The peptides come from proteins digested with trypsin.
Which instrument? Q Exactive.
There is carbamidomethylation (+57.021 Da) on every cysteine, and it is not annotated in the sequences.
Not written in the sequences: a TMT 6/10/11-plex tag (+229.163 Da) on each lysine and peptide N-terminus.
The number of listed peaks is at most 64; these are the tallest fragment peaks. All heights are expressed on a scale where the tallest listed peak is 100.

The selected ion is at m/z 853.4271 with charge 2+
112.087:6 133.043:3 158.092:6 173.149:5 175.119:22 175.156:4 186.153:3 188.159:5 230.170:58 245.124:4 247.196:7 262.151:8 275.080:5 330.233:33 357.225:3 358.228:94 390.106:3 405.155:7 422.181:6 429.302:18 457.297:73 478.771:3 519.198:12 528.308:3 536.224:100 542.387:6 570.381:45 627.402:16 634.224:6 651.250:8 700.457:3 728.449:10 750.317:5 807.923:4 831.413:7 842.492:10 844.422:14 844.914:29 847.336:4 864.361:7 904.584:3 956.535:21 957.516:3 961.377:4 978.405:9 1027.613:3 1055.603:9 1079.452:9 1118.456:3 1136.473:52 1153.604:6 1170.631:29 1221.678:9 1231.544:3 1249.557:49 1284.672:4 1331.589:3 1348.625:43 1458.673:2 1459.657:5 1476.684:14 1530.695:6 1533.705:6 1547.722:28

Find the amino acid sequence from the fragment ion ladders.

The neutral mass of the precursor (m/z 853.4271, 2+) is 1704.840 Da.

The y ladder begins at 19.018 (water plus a proton) and is read from the C-terminus:
y1 175.119: +156.101 = R
y2 262.151: +87.032 = S
y3 422.181: +160.030 = C(+57.02)
y4 536.224: +114.043 = N
y5 651.250: +115.026 = D
y6 750.317: +99.067 = V
y7 864.361: +114.044 = N
y8 978.405: +114.044 = N
y9 1079.452: +101.047 = T
y10 1136.473: +57.021 = G
y11 1249.557: +113.084 = L/I
y12 1348.625: +99.068 = V
Gap between the last y ion and the whole peptide (MH+): 357.22 = Q with the terminal +229.16

With a proton (1.007) as the starting point, the b ladder from the N-terminus reads:
b1 358.228: +357.221 = Q with the terminal +229.16
b2 457.297: +99.069 = V
b3 570.381: +113.084 = L/I
b4 627.402: +57.021 = G
b5 728.449: +101.047 = T
b6 842.492: +114.043 = N
b7 956.535: +114.043 = N
b8 1055.603: +99.068 = V
b9 1170.631: +115.028 = D
b10 1284.672: +114.041 = N
The gap from the last b ion to the whole peptide (MH+, less water) is 403.16, which corresponds to an unassigned stretch

The assignment is QVIGTNNVDNCSR, and calculation gives its mass as 1704.842 Da. These steps cannot tell L from I.

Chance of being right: 99%
What each peak is: 175.12: y(1), 262.15: y(2), 422.18: y(3), 536.22: y(4), 651.25: y(5), 750.32: y(6), 864.36: y(7), 978.41: y(8), 1079.45: y(9), 1136.47: y(10), 1249.56: y(11), 1348.63: y(12), 358.23: b(1), 457.30: b(2), 570.38: b(3), 627.40: b(4), 728.45: b(5), 842.49: b(6), 956.54: b(7), 1055.60: b(8), 1170.63: b(9), 1284.67: b(10), 158.09: y(1)-NH3, 245.12: y(2)-NH3, 405.16: y(3)-NH3, 519.20: y(4)-NH3, 634.22: y(5)-NH3, 847.34: y(7)-NH3, 961.38: y(8)-NH3, 1118.46: y(10)-H2O, 1231.54: y(11)-H2O, 1331.59: y(12)-NH3, 1153.60: b(9)-NH3, 330.23: a(1), 429.30: a(2), 542.39: a(3), 700.46: a(5), 1027.61: a(8), 844.42: precursor-H2O²⁺, 844.91: precursor-NH3²⁺, 275.08: NC internal, 390.11: DNC internal, 112.09: imm. R-NH3, 133.04: imm. C(cam), 230.17: intact tag